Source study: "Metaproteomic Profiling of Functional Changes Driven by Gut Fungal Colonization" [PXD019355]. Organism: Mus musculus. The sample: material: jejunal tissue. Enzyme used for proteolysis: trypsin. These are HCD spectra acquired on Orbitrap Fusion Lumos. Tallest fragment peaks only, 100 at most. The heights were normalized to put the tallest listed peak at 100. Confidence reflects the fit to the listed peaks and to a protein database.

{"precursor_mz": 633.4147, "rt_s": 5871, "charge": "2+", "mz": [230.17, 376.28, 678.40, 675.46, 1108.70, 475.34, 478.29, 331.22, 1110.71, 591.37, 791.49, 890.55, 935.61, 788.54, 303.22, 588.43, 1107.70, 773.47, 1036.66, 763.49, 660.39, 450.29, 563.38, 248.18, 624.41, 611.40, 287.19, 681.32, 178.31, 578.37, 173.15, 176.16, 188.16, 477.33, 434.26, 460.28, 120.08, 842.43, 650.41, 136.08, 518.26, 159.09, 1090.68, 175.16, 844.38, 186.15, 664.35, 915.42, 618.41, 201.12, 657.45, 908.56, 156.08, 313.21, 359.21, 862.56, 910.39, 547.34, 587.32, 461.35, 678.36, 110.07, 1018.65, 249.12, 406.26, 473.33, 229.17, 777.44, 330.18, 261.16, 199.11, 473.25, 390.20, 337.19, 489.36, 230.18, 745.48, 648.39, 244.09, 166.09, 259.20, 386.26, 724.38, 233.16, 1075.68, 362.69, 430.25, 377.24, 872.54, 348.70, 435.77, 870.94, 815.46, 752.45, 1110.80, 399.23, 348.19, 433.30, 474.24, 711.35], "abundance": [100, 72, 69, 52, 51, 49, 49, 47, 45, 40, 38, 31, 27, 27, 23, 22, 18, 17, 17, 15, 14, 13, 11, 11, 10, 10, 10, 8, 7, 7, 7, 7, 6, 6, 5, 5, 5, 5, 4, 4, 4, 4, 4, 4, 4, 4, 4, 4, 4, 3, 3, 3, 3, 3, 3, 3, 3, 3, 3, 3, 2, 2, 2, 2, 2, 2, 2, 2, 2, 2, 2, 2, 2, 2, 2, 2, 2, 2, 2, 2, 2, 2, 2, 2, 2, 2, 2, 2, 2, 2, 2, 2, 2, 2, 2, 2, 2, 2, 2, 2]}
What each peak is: 120.08 (immonium F); 201.12 (internal LS); 230.17 (cleaved tag); 233.16 (internal FL-CO); 261.16 (internal FL); 303.22 (a1+); 330.18 (internal FLS-H2O); 331.22 (b1+); 348.19 (internal FLS); 376.28 (y1+); 386.26 (y5-NH3++); 450.29 (a2+); 460.28 (b2-H2O+); 475.34 (y2+); 478.29 (b2+); 563.38 (a3+); 588.43 (y3+); 591.37 (b3+); 624.41 (prec-H2O++); 650.41 (a4+); 657.45 (y4-H2O+); 660.39 (b4-H2O+); 675.46 (y4+); 678.40 (b4+); 763.49 (a5+); 773.47 (b5-H2O+); 788.54 (y5+); 791.49 (b5+); 862.56 (a6+); 872.54 (b6-H2O+); 890.55 (b6+); 935.61 (y6+)
Proposed sequence: (tmt)-TFLSIVK(tmt)
Posterior probability: 99%
Elemental formula: C55[13C]8H106N10[15N]2O14
Mass error: -1.0 ppm
Intensity explained: 68%
Bonds covered: 6 of 6
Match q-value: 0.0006
Protein: Mitochondrial ornithine transporter 1 (Slc25a15, Q9WVD5)
Location: 252-258
Taxon: Mus musculus
Precursor neutral mass: 1264.815 Da